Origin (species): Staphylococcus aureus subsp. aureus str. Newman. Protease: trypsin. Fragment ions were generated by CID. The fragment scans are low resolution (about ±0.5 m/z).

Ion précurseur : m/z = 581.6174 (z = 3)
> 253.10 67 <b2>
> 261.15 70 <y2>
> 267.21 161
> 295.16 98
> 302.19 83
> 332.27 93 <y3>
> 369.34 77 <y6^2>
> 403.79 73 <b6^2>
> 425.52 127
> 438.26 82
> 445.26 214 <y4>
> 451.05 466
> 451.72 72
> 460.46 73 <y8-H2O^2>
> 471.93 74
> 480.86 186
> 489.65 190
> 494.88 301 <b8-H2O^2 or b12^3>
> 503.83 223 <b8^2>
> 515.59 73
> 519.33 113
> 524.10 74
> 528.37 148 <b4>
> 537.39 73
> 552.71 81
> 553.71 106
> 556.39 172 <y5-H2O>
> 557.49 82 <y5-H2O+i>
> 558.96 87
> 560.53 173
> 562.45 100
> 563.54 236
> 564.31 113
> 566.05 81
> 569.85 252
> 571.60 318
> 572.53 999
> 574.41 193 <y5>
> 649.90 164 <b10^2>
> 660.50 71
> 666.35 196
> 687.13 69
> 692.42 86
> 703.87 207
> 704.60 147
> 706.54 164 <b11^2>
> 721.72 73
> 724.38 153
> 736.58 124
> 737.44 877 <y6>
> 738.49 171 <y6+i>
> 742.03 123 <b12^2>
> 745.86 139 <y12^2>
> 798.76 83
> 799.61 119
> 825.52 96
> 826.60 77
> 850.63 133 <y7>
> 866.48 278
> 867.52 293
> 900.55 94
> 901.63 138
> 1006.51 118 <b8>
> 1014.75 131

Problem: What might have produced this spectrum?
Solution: DHKFDYSLYELANK, probability 99%

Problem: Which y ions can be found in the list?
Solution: y2, y3, y4, y5, y6, y7 and y12.

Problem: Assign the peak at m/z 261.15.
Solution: m/z 261.15 is identified as y2, representing the last 2 residues (NK), charge 1+.

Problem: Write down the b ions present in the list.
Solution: b2, b4, b6, b8, b10, b11 and b12.

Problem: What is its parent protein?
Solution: ATP-dependent 6-phosphofructokinase (pfkA, A6QHN3), residues 306 to 319.